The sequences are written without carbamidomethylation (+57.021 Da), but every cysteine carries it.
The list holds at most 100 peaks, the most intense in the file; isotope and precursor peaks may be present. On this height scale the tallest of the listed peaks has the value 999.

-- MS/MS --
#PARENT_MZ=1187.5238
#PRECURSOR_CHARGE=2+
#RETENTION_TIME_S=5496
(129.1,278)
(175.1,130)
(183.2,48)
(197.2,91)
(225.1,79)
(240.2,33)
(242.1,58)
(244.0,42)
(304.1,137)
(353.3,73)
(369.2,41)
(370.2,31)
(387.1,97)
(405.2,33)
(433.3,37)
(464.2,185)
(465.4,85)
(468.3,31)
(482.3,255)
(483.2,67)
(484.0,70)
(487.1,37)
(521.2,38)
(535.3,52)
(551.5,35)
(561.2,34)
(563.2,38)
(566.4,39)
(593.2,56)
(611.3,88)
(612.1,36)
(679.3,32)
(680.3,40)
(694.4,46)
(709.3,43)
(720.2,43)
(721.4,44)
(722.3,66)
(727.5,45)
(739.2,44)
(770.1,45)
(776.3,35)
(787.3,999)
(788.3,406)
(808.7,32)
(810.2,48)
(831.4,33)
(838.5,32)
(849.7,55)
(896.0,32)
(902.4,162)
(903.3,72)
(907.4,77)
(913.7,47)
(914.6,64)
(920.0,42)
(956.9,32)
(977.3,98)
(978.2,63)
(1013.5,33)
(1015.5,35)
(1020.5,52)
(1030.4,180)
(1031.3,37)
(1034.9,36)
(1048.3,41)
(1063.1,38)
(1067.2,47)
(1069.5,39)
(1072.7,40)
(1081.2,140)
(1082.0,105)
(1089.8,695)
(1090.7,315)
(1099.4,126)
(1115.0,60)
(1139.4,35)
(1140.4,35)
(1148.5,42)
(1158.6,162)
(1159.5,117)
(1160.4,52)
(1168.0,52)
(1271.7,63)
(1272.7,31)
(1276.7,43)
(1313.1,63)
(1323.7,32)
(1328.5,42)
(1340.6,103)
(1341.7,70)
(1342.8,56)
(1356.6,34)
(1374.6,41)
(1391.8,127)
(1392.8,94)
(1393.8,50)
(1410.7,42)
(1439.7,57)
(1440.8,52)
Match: [+42.0106]-S[+79.9663]LKEEQVS[+79.9663]IKQDPEQEER
Certainty: secure
Measured neutral mass: 2373.033 Da
Order not shown by the fragments: S1-E5, Q6-S8, P13-E14, Q15-E16
Fragment ions: 787.3 y6 | 788.3 y6 iso1 | 482.3 b4-H3PO4 | 1030.4 y8 | 1158.6 y9 | 902.4 y7 | 304.1 y2 | 175.1 y1 | 1159.5 y9 iso1 | 1340.6 y11-H3PO4 | 611.3 b5-H3PO4 | 225.1 b2-H3PO4 | 353.3 b3-H3PO4 | 903.3 y7 iso1 | 1341.7 y11-H3PO4 iso1 | 483.2 b4-H3PO4 iso1 | 1271.7 y10 | 1439.7 y12-H3PO4 | 1440.8 y12-H3PO4 iso1 | 709.3 b5 | 1374.6 b11-H3PO4 | 563.2 b4-NH3 | 1031.3 y8 iso1 | 561.2 y4 | 1013.5 y8-NH3 | 838.5 b7-H3PO4 | 1272.7 y10 iso1

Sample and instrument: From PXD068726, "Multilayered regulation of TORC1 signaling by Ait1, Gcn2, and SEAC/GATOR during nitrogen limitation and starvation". The sample analysed here came from Saccharomyces cerevisiae. Protease for the digest: trypsin. Data were collected on Orbitrap Fusion Lumos. Fragment tolerance: 0.5 m/z.